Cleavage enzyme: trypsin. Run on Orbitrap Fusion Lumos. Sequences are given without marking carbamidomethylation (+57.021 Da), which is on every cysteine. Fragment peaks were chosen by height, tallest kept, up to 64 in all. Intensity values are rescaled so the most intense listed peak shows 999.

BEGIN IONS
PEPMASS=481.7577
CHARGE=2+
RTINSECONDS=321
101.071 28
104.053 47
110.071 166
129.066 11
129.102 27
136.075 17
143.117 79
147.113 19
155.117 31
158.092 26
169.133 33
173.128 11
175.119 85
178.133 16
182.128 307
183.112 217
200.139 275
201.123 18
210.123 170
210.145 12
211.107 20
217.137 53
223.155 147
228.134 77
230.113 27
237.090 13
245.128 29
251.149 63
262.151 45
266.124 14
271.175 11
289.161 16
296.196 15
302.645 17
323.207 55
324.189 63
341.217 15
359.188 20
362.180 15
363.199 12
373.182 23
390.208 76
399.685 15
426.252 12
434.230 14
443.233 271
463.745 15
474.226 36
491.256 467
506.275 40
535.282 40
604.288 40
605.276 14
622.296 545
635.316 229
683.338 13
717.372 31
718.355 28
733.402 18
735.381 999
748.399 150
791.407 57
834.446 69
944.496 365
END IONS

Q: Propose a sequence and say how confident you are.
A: QVLMTQSR (0.99)

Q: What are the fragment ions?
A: y(6) = 735.381; y(5) = 622.296; y(4) = 491.256; a(2) = 200.139; b(2)-18 = 210.123; y(1) = 175.119; b(2) = 228.134; y(3) = 390.208; y(7) = 834.446; b(3)-17 = 324.189; b(3)-18 = 323.207; imm(M) = 104.053; y(2) = 262.151; y(5)-18 = 604.288; y(4)-17 = 474.226; y(6)-18 = 717.372; y(6)-17 = 718.355; a(1) = 101.071; int. TQ = 230.113; y(1)-17 = 158.092; y(3)-17 = 373.182; b(2)-17 = 211.107; y(6)-18^2+ = 359.188; y(5)-18^2+ = 302.645; b(3) = 341.217; y(5)-17 = 605.276